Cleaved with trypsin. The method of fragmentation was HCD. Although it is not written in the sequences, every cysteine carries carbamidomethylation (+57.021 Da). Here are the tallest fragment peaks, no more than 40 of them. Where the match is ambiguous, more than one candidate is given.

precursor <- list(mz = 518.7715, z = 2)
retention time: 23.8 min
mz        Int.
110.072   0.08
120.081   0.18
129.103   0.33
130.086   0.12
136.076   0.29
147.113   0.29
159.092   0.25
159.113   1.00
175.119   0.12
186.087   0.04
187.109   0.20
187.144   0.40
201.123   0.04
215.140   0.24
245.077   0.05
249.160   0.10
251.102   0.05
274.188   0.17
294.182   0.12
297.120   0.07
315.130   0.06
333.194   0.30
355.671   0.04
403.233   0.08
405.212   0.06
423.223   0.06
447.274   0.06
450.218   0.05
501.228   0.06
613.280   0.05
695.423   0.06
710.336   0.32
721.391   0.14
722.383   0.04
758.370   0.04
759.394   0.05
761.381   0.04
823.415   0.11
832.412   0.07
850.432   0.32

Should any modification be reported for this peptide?
No, none.

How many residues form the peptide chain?
The peptide is 9 residues long.

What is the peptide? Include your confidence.
* SVEGQLEFK - firm, 99%

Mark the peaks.
147.113 y1
294.182 y2
423.223 y3
721.391 y6
850.432 y7
187.109 b2
501.228 b5
129.103 y1-H2O
130.086 y1-NH3
405.212 y3-H2O
832.412 y7-H2O
159.113 a2
186.087 int GQ
297.120 int EGQ-H2O
315.130 int EGQ
120.081 Imm-F